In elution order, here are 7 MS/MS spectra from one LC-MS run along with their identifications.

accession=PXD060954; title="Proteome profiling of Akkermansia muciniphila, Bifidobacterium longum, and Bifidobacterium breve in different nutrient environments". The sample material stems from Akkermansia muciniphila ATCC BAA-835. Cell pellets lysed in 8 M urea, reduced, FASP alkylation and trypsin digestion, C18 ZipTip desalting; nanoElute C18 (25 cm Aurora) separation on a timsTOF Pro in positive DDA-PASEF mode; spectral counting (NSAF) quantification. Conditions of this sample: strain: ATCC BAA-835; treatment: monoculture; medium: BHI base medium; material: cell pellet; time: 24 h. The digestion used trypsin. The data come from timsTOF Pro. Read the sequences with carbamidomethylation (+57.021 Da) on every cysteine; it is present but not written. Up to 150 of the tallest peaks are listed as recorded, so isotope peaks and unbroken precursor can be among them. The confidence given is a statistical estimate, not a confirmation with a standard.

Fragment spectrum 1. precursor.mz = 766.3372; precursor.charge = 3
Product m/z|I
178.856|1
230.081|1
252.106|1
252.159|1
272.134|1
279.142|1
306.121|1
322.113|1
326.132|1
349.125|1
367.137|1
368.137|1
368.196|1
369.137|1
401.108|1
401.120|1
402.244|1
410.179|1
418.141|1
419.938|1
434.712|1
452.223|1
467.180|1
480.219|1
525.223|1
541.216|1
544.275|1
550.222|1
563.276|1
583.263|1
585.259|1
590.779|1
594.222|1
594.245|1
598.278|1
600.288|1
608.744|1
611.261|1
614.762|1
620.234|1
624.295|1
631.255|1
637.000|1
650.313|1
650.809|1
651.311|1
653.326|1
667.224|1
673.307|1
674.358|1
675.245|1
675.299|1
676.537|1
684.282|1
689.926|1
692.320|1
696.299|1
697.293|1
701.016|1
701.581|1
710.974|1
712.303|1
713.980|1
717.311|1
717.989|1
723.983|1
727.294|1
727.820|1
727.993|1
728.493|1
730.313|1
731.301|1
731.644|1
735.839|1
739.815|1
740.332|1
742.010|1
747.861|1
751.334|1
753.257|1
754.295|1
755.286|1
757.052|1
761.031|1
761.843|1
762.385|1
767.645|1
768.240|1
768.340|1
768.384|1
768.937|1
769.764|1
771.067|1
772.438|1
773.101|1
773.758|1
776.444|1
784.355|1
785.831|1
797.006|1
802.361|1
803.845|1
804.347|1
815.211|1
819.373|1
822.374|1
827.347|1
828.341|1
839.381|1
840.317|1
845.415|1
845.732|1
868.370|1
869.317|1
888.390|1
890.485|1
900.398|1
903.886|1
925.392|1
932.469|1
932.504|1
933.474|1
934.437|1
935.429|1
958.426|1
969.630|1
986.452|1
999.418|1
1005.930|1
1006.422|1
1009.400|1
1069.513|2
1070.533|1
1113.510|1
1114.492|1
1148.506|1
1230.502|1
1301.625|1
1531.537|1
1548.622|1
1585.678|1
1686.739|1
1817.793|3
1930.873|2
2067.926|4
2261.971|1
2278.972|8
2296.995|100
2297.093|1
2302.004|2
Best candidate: DNHLMTDGNTEHLQECINR [highly likely, 90%]
Monoisotopic mass: 2295.9961 Da
Mass error: -2.7 ppm
Share of listed intensity explained: 81%
Organism: Akkermansia muciniphila
Measured neutral mass: 2295.990 Da
Residues the ladder does not order: G8-N9, I17-R19
Ion assignments: 230.081 b2+, 272.134 y2-NH3+, 349.125 b3-H2O+, 367.137 b3+, 368.137 b3+ isotope, 402.244 y3+, 452.223 a4+, 480.219 b4+, 541.216 b10-H2O++, 550.222 b10++, 583.263 a5+, 590.779 y9-H2O++, 594.222 b5-NH3+, 611.261 b5+, 650.313 y10++, 650.809 y10++ isotope, 673.307 y5-H2O+, 712.303 b6+, 727.993 y18+++, 731.301 b13-NH3++, 735.839 y12++, 739.815 b13++, 784.355 y13-H2O++, 802.361 y6-NH3+, 803.845 b14++, 804.347 b14++ isotope, 819.373 y6+, 868.370 b15++, 900.398 y15-H2O++, 932.469 y7+, 1069.513 y8+, 1585.678 y13+, 1686.739 y14+, 1817.793 y15+, 1930.873 y16+, 2067.926 y17+, 2296.995 parent+

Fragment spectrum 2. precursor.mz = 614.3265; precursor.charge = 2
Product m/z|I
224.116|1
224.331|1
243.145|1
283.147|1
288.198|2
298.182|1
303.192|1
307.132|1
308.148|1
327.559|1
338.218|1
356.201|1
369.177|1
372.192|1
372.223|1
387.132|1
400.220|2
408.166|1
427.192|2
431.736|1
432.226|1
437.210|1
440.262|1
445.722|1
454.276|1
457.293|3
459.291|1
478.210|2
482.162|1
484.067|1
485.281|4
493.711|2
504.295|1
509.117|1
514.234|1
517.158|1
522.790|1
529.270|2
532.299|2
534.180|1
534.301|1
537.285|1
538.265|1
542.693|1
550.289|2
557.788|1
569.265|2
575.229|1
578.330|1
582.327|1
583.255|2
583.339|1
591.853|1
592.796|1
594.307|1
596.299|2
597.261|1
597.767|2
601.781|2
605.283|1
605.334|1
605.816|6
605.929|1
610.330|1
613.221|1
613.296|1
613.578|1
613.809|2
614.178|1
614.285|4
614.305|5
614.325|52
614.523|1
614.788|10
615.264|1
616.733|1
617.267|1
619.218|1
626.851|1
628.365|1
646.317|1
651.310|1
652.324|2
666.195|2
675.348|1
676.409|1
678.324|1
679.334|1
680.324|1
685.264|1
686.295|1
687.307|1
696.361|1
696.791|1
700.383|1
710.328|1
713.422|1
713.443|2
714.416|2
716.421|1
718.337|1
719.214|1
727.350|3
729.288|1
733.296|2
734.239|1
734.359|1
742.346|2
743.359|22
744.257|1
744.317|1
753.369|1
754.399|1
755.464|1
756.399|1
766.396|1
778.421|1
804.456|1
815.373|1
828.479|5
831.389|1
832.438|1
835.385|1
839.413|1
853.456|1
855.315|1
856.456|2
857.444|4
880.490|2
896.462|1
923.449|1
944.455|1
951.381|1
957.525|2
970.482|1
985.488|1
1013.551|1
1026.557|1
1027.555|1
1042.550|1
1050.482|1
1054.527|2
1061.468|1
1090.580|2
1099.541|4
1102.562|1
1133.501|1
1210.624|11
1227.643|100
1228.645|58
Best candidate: KGWLPAAEAER [highly likely, 95%]
Monoisotopic mass: 1226.6408 Da
Mass error: -1.9 ppm
Share of listed intensity explained: 60%
Organism: Akkermansia muciniphila
Measured neutral mass: 1226.638 Da
Residues the ladder does not order: A6-E8, A9-R11
Ion assignments: 372.192 y7++, 457.293 a4+, 485.281 b4+, 550.289 y10++, 605.334 parent-H2O++, 605.816 parent-NH3++, 614.325 parent++, 646.317 y6+, 743.359 y7+, 839.413 y8-NH3+, 853.456 b8+, 856.456 y8+, 1042.550 y9+, 1099.541 y10+, 1227.643 parent+, 1228.645 parent+ isotope

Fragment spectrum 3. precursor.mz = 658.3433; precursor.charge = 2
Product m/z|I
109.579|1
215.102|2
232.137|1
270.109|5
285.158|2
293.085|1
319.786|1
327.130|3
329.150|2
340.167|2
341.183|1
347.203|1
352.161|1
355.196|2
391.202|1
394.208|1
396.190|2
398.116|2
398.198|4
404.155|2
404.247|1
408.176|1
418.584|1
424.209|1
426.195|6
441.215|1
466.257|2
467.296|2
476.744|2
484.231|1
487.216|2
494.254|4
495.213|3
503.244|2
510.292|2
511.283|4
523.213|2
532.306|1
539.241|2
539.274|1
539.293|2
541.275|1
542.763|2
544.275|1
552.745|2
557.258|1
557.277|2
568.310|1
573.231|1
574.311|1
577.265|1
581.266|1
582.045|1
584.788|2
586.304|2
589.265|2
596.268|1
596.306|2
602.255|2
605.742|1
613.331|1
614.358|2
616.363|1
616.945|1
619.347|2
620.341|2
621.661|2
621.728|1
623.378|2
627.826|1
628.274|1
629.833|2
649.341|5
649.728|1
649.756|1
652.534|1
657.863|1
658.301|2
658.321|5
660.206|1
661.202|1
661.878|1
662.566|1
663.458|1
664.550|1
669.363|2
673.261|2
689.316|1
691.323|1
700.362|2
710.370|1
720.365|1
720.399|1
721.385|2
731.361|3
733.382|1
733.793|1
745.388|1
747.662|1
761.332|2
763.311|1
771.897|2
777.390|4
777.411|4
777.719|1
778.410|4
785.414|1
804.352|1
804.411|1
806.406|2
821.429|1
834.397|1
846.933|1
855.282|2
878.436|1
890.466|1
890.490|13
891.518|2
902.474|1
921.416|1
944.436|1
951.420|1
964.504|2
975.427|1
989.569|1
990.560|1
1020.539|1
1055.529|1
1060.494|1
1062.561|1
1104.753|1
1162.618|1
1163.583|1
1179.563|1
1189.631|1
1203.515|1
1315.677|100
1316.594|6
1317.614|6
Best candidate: GPGDVLGTSQSGLK [highly likely, 90%]
Monoisotopic mass: 1314.6779 Da
Mass error: -4.5 ppm
Share of listed intensity explained: 45%
Organism: Akkermansia muciniphila
Measured neutral mass: 1314.672 Da
Residues the ladder does not order: P2-D4, S11-K14
Ion assignments: 327.130 b4+, 404.247 y4+, 426.195 b5+, 511.283 a6+, 532.306 y5+, 539.274 b6+, 544.275 y11-NH3++, 568.310 a7+, 596.306 b7+, 619.347 y6+, 629.833 y13++, 649.341 parent-H2O++, 720.399 y7+, 777.411 y8+, 890.490 y9+, 989.569 y10+, 1315.677 parent+

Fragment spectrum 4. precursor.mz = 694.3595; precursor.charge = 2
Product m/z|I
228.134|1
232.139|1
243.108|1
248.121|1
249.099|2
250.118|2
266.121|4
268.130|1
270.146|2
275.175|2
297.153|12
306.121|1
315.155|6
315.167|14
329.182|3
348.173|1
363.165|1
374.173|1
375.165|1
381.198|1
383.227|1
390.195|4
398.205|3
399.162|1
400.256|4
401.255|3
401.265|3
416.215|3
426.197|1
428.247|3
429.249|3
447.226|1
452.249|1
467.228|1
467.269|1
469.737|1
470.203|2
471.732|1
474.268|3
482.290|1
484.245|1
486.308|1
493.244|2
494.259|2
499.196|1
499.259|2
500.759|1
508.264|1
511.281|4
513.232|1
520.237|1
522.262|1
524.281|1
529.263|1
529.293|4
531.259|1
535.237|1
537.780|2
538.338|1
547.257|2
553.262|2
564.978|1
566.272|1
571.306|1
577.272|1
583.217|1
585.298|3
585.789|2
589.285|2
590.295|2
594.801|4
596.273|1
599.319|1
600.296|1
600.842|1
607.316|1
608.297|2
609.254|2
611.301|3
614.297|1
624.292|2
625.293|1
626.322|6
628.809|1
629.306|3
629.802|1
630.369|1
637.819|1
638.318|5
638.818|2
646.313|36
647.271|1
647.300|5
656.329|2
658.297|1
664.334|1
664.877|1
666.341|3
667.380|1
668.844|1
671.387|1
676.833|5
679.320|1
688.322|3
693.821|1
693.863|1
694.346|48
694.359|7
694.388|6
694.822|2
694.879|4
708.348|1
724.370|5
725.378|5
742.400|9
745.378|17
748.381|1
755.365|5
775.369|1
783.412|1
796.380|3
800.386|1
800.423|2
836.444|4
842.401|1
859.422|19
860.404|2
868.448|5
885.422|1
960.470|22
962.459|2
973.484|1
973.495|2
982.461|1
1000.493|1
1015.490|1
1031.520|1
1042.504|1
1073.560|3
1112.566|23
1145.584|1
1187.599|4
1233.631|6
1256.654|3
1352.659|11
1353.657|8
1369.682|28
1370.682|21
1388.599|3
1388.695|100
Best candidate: LSNLTNVGDLEGR [almost certain, 99%]
Monoisotopic mass: 1386.7103 Da
Mass error: -4.2 ppm
Share of listed intensity explained: 30%
Organism: Akkermansia muciniphila
Measured neutral mass: 1386.704 Da
Residues the ladder does not order: L10-E11, G12-R13
Ion assignments: 232.139 y2+, 297.153 b3-H2O+, 315.167 b3+, 329.182 int(NLT), 400.256 a4+, 416.215 int(SNLT), 428.247 b4+, 471.732 y9-H2O++, 474.268 y4+, 511.281 b5-H2O+, 529.293 b5+, 585.298 y11-H2O++, 585.789 y11-NH3++, 589.285 y5+, 626.322 b6-NH3+, 628.809 y12-H2O++, 629.306 y12-NH3++, 637.819 y12++, 646.313 y6+, 694.359 parent++, 742.400 b7+, 745.378 y7+, 842.401 y8-NH3+, 859.422 y8+, 960.470 y9+, 1073.560 y10+, 1187.599 y11+
Likely also present: HQGGIMVLYADGK (2+), giving 266.121 b2+, 390.195 y4+, 553.262 y5+, 624.292 b6+, 666.341 y6+, 836.444 b8+

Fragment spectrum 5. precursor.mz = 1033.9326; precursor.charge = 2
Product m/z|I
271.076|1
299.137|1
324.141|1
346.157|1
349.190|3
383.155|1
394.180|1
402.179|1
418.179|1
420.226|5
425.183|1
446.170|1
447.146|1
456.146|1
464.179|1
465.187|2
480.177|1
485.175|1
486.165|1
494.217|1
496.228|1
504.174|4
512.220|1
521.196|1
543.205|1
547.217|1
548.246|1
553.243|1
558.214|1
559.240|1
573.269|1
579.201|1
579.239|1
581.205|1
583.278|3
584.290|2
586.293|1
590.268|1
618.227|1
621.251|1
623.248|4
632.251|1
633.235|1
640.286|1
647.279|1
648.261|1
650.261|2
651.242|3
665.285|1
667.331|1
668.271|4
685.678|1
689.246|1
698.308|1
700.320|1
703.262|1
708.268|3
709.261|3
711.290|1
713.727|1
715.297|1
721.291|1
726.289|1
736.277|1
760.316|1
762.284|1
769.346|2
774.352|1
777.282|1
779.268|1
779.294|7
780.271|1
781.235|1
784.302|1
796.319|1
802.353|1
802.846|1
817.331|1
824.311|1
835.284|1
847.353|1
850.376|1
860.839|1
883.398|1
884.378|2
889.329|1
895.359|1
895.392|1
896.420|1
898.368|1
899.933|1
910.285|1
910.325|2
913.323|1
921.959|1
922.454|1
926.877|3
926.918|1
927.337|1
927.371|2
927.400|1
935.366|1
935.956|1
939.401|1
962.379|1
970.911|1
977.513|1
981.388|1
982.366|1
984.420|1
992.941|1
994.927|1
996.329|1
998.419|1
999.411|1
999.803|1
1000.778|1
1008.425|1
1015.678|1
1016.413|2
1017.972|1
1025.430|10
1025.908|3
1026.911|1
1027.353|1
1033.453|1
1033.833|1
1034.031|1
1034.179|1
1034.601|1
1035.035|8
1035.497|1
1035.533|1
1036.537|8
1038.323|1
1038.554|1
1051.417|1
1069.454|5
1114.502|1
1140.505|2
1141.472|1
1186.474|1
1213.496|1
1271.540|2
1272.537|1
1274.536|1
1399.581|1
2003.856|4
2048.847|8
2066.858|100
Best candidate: QSTM[Oxidation]GFGAMAADNADYAAMK [highly likely, 90%]
Monoisotopic mass: 2065.8543 Da
Mass error: -1.8 ppm
Share of listed intensity explained: 56%
Organism: Akkermansia muciniphila
Measured neutral mass: 2065.851 Da
Residues the ladder does not order: Q1-M4, G7-A8, D15-Y16, A18-K20
Ion assignments: 299.137 b3-H2O+, 349.190 y3+, 420.226 y4+, 446.170 b4-H2O+, 447.146 b4-NH3+, 464.179 b4+, 504.174 b5-NH3+, 521.196 b5+, 650.261 b6-H2O+, 651.242 b6-NH3+, 668.271 b6+, 698.308 y6+, 708.268 b7-NH3+, 769.346 y7+, 779.294 b8-NH3+, 796.319 b8+, 802.353 y16++, 883.398 y8+, 981.388 b10-NH3+, 998.419 b10+, 1025.430 parent-NH3++, 1051.417 b11-H2O+, 1069.454 b11+, 1140.505 y11+, 1271.540 y12+, 1272.537 y12+ isotope, 1399.581 y14+, 2066.858 parent+

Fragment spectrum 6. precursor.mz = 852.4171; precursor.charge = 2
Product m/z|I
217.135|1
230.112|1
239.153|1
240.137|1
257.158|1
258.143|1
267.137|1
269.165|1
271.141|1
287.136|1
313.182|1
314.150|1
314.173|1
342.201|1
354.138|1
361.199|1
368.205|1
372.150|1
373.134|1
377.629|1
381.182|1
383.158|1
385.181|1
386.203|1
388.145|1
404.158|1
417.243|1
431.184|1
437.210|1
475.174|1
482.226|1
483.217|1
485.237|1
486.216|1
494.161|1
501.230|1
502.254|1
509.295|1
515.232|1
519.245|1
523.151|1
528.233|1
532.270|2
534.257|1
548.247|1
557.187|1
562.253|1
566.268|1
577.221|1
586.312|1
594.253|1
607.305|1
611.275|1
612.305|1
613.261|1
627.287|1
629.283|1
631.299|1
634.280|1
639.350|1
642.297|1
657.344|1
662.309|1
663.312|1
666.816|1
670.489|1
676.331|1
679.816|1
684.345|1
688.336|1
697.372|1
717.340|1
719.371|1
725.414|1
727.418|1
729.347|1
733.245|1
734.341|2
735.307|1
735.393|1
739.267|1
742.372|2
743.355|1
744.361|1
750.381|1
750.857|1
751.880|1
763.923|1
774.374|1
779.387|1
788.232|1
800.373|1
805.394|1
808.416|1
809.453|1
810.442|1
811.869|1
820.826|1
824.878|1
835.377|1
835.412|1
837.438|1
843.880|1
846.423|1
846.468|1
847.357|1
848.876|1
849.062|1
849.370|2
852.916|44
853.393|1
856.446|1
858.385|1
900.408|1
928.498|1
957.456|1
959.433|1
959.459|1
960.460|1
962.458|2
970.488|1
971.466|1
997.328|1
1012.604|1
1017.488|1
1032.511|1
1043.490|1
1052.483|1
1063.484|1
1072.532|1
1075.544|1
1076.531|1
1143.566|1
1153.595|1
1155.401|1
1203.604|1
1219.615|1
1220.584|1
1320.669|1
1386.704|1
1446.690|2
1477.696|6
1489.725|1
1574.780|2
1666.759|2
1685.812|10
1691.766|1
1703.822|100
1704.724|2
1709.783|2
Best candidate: EKQDQLLDAMDLER [highly likely, 90%]
Monoisotopic mass: 1702.8196 Da
Mass error: +0.0 ppm
Share of listed intensity explained: 52%
Organism: Akkermansia muciniphila
Measured neutral mass: 1702.820 Da
Residues the ladder does not order: A9-M10, L12-R14
Ion assignments: 240.137 b2-H2O+, 258.143 b2+, 287.136 y2-NH3+, 386.203 b3+, 417.243 y3+, 483.217 b4-H2O+, 501.230 b4+, 532.270 y4+, 611.275 b5-H2O+, 629.283 b5+, 734.341 y6+, 742.372 b6+, 779.387 y13-NH3++, 837.438 b7-H2O+, 849.370 y7+, 962.458 y8+, 970.488 b8+, 1075.544 y9+, 1203.604 y10+, 1446.690 y12+, 1574.780 y13+, 1703.822 parent+

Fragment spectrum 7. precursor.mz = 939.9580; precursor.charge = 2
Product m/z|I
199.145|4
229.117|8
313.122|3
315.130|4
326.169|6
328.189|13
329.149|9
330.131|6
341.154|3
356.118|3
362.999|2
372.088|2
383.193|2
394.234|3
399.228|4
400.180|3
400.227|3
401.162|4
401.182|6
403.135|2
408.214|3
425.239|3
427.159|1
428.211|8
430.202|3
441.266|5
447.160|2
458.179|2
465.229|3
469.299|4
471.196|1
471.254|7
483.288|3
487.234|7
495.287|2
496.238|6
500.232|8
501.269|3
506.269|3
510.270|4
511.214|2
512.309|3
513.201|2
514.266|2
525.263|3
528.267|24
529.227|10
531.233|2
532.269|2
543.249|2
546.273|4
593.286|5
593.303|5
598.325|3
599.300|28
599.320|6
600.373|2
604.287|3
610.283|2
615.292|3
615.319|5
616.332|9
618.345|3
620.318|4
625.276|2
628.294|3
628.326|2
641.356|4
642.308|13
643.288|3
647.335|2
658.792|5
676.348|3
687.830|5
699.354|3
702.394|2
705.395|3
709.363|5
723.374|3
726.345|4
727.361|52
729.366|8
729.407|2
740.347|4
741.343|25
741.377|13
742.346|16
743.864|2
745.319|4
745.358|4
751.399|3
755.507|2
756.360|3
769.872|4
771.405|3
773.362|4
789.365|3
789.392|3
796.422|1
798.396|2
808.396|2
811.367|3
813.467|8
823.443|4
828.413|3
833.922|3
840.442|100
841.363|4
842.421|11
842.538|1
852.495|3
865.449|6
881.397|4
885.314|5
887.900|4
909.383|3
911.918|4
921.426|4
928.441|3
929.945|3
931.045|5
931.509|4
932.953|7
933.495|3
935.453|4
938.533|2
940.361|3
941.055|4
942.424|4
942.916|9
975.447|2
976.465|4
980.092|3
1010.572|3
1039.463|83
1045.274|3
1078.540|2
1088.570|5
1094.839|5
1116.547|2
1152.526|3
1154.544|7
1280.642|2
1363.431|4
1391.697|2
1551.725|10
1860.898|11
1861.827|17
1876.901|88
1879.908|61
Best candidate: VVEAEAQIPMAM[Oxidation]AEAFR [highly likely, 95%]
Monoisotopic mass: 1877.9016 Da
Mass error: -0.1 ppm
Share of listed intensity explained: 33%
Organism: Akkermansia muciniphila
Measured neutral mass: 1877.901 Da
Residues the ladder does not order: A13-R17
Ion assignments: 199.145 b2+, 328.189 b3+, 330.131 int(EAE), 399.228 b4+, 400.180 int(AEAQ), 528.267 b5+, 593.303 y5+, 599.300 b6+, 709.363 b7-H2O+, 727.361 b7+, 740.347 y6+, 811.367 y7+, 840.442 b8+, 942.424 y8+, 1039.463 y9+, 1551.725 y14+